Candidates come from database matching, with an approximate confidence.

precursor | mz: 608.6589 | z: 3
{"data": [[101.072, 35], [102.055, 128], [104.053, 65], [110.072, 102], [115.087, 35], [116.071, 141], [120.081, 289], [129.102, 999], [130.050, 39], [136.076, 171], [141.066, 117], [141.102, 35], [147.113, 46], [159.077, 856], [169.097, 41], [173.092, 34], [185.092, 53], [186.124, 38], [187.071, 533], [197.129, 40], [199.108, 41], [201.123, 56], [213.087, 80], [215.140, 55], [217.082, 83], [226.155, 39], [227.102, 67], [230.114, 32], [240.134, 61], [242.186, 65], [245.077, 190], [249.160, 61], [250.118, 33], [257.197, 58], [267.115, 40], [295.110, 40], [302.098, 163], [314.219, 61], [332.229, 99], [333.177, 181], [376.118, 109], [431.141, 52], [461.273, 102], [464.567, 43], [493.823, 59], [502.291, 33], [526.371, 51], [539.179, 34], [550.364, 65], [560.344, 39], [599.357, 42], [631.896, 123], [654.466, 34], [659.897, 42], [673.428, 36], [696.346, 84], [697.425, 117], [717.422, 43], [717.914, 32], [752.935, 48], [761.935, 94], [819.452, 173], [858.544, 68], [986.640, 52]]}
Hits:
* DADEMYLKGKLVKKEG | 0.99
Modifications: none
Formula: C80H134N20O26S
Theoretical neutral mass: 1822.9499 Da
Precursor mass error: +2.7 ppm
Explained intensity: 54%
Observed mass: 1822.955 Da
Annotated peaks:
ion	m/z
a2	159.077
b2	187.071
internal DE	245.077
y3	333.177
y14 2+	819.452
imm. Y	136.076
b3	302.098
imm. E	102.055
y11 2+	631.896
internal DEM	376.118
y4	461.273
y13 2+	761.935
internal DE-CO	217.082
y8	858.544
internal LK	242.186
y10 2+	550.364
imm. M	104.053
internal KGK	314.219
y9 2+	493.823
internal KK	257.197
y9	986.640
b4	431.141
y13-H2O 2+	752.935
internal MY	295.110
internal MY-CO	267.115
y5	560.344
internal KG	186.124
y6	673.428
internal DEMY	539.179

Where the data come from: Sampled organism(s): Siniperca chuatsi. Fish homogenised in 0.01 M HCl, ethanol precipitation of protein, desalting, lyophilisation, Oasis HLB and MCX cleanup; Easy-nLC 1200 C18 90 min gradient, Q Exactive HF-X positive mode, m/z 350-1500, data-dependent top-20 MS/MS. The sample: material: fermented fish (Chouguiyu); treatment: spontaneous fermentation; time: 8 days fermentation; extract: peptide extract (0.01 M HCl, ethanol deproteinised). Note that the peptides were measured with no protease digestion. The fragments were produced by HCD.